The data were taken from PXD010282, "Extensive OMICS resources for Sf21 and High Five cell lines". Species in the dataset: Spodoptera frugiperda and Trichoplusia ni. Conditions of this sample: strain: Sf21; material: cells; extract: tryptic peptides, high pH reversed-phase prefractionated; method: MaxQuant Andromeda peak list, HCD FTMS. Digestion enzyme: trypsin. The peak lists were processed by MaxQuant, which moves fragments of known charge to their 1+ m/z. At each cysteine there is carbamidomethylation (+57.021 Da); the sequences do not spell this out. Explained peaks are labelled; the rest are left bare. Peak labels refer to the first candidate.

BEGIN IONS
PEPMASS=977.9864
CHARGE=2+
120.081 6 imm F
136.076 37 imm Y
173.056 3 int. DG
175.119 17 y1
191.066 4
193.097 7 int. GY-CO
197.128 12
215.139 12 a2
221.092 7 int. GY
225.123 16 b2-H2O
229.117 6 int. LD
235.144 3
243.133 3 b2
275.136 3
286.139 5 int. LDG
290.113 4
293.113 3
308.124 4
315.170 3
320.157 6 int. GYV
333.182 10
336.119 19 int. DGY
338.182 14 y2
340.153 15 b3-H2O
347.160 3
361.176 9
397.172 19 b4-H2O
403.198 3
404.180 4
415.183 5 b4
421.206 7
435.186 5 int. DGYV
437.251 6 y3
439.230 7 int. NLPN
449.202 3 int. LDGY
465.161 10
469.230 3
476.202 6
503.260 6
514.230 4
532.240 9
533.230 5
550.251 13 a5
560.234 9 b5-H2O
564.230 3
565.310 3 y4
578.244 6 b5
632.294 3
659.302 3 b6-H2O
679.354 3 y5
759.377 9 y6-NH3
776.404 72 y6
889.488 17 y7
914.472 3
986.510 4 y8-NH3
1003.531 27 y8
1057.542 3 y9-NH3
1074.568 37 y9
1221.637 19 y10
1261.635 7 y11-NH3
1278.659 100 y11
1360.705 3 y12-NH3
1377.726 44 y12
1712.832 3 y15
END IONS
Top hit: ELDGYVGFANLPNQVYR 99%
Modifications: none | Formula: C89H131N23O27 | Intensity explained: 83%